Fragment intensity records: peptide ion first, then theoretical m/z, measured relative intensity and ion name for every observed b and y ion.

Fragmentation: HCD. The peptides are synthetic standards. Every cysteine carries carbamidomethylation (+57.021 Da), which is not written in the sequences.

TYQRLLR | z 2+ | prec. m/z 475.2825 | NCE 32
175.119 100 y(1)
265.118 19 b(2)
275.143 1 b(4)++
279.198 3 y(4)++
288.203 12 y(2)
331.685 3 b(5)++
343.227 10 y(5)++
388.227 1 b(6)++
393.177 3 b(3)
401.287 21 y(3)
424.759 16 y(6)++
549.278 15 b(4)
557.388 2 y(4)
662.362 16 b(5)
685.447 4 y(5)
775.446 30 b(6)
848.510 1 y(6)

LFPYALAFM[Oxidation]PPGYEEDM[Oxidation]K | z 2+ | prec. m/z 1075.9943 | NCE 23
147.113 1 y(1)
261.160 2 b(2)
294.148 3 y(2)
358.213 1 b(3)
409.175 3 y(3)
521.276 2 b(4)
538.218 3 y(4)
592.313 9 b(5)
667.260 4 y(5)
705.397 16 b(6)
776.434 19 b(7)
780.341 1 y(13)++
815.860 1 y(14)++
830.324 1 y(6)
887.345 2 y(7)
923.503 18 b(8)
945.918 92 y(16)++
984.398 5 y(8)
1019.452 3 y(17)++
1070.538 65 b(9)
1081.451 100 y(9)
1167.591 1 b(10)
1228.486 17 y(10)
1375.554 17 y(11)
1446.592 12 y(12)
1484.728 2 b(13)
1559.676 4 y(13)
1630.713 2 y(14)

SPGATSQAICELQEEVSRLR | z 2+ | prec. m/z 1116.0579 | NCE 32
175.119 38 y(1)
242.114 6 b(3)
288.203 13 y(2)
313.151 4 b(4)
414.198 4 b(5)
629.289 4 b(7)
630.405 7 y(5)
700.326 15 b(8)
759.447 18 y(6)
801.917 4 y(13)++
813.410 13 b(9)
865.946 5 y(14)++
1016.548 4 y(8)
1024.016 100 y(18)++
1072.542 7 y(19)++
1129.632 23 y(9)
1418.706 6 y(11)

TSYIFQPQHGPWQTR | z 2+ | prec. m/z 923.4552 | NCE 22
175.119 4 y(1)
276.167 4 y(2)
352.150 17 b(3)
465.234 15 b(4)
553.778 5 y(9)++
612.303 10 b(5)
617.807 3 y(10)++
687.357 10 y(5)
691.342 20 y(11)++
740.361 21 b(6)
744.379 29 y(6)
747.884 12 y(12)++
829.415 13 y(13)++
881.438 13 y(7)
1102.532 16 b(9)
1106.549 100 y(9)
1234.608 14 y(10)
1381.676 13 y(11)

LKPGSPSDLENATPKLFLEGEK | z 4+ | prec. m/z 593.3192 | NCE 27
147.113 13 y(1)
242.186 48 b(2)
290.676 9 b(6)++
333.177 11 y(3)
334.192 8 b(7)++
391.706 18 b(8)++
448.248 5 b(9)++
462.219 10 y(4)
482.279 5 y(8)++
483.293 9 b(5)
512.769 5 b(10)++
530.805 22 y(9)++
550.302 8 b(16)+++
569.791 5 b(11)++
575.304 15 y(5)
581.329 31 y(10)++
605.309 6 b(12)++
616.848 12 y(11)++
629.995 21 y(17)+++
659.005 6 y(18)+++
673.869 80 y(12)++
704.359 43 b(14)++
710.364 100 y(20)+++
722.372 12 y(6)
738.391 89 y(13)++
753.062 10 y(21)+++
768.407 8 b(15)++
782.404 41 b(8)
794.933 25 y(14)++
852.446 35 y(15)++
895.488 9 b(9)
895.962 17 y(16)++
944.489 14 y(17)++
1016.515 5 y(19)++
1024.531 6 b(10)
1060.604 13 y(9)

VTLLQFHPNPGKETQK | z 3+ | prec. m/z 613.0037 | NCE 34
147.113 31 y(1)
201.123 100 b(2)
314.207 6 b(3)
376.219 5 y(3)
499.767 7 y(9)++
505.262 9 y(4)
568.296 16 y(10)++
641.831 10 y(11)++
666.875 13 b(12)++
705.860 8 y(12)++
762.402 25 y(13)++
787.431 18 y(7)
818.944 23 y(14)++
869.468 16 y(15)++
998.527 31 y(9)

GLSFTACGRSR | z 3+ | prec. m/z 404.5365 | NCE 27
171.113 8 b(2)
175.119 6 y(1)
238.140 1 y(4)++
258.145 2 b(3)
262.151 1 y(2)
318.156 1 y(5)++
353.674 5 y(6)++
404.198 29 y(7)++
475.274 1 y(4)
477.732 20 y(8)++
521.248 100 y(9)++
635.304 1 y(5)
706.341 1 y(6)
807.389 1 y(7)

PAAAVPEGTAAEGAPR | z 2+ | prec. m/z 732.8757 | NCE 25
169.097 4 b(2)
240.134 11 b(3)
272.172 1 y(2)
311.171 44 b(4)
400.230 2 y(4)
410.240 54 b(5)
507.293 1 b(6)
528.259 6 y(11)++
577.794 2 y(12)++
600.310 1 y(6)
636.335 1 b(7)
671.347 1 y(7)
772.395 1 y(8)
829.416 3 y(9)
958.459 2 y(10)
1055.512 100 y(11)
1065.521 2 b(12)
1154.580 5 y(12)
1225.617 3 y(13)
1296.654 2 y(14)

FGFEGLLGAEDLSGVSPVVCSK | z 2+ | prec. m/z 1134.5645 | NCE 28
234.145 16 y(2)
394.175 59 y(3)
481.208 15 b(4)
493.244 41 y(4)
651.314 34 b(6)
689.365 77 y(6)
764.398 37 b(7)
776.397 94 y(7)
821.419 12 b(8)
875.466 13 y(8)
892.456 16 b(9)
932.487 35 y(9)
1019.519 52 y(10)
1247.630 28 y(12)
1376.673 39 y(13)
1447.710 22 y(14)
1504.731 100 y(15)
1617.815 37 y(16)